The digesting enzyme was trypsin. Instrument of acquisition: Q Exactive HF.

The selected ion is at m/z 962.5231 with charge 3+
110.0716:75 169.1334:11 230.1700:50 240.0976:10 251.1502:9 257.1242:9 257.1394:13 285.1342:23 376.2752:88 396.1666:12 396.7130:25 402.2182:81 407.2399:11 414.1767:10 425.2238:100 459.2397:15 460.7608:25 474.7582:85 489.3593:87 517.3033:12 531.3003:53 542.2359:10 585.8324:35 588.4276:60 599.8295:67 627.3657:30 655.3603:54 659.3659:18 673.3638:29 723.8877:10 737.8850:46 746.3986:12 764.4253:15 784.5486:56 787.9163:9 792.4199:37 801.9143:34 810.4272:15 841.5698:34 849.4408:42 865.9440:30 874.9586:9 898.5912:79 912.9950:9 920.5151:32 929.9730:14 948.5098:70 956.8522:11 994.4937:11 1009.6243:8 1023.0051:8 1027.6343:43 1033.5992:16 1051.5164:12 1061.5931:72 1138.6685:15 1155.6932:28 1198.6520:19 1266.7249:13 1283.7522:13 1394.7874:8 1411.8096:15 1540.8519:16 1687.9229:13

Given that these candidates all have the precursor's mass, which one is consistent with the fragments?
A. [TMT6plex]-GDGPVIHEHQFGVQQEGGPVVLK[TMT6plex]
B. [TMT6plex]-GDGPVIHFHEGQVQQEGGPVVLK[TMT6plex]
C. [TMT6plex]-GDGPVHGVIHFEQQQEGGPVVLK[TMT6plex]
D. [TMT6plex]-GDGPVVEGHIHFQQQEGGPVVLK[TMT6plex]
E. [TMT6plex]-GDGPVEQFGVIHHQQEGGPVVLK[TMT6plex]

C fits best. b and y ions matched to peaks: 18 for A, 18 for B, 34 for C, 20 for D and 18 for E.

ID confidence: very high, 99%
Fragment matches: 110.0716: Imm-H | 230.1700: tag ion | 251.1502: internal IH | 257.1242: internal QQ | 257.1394: internal HF-CO | 285.1342: internal HF | 376.2752: y1 | 396.1666: internal HFE-H2O | 396.7130: b6 2+ | 402.2182: b2 | 407.2399: internal HGVI | 414.1767: internal HFE | 425.2238: b7 2+ | 459.2397: b3 | 474.7582: b8 2+ | 489.3593: y2 | 531.3003: b9 2+ | 542.2359: internal HFEQ | 588.4276: y3 | 599.8295: b10 2+ | 627.3657: a5 | 655.3603: b5 | 673.3638: b11 2+ | 737.8850: b12 2+ | 764.4253: a6 | 784.5486: y5 | 792.4199: b6 | 801.9143: b13 2+ | 841.5698: y6 | 849.4408: b7 | 865.9440: b14 2+ | 898.5912: y7 | 912.9950: y14 2+ | 920.5151: a8 | 929.9730: b15 2+ | 948.5098: b8 | 956.8522: prec-NH3 3+ | 994.4937: b16 2+ | 1009.6243: y8-H2O | 1023.0051: b17 2+ | 1027.6343: y8 | 1033.5992: a9 | 1051.5164: b18 2+ | 1061.5931: b9 | 1138.6685: y9-NH3 | 1155.6932: y9 | 1198.6520: b10 | 1266.7249: y10-NH3 | 1283.7522: y10 | 1394.7874: y11-NH3 | 1411.8096: y11 | 1540.8519: y12 | 1687.9229: y13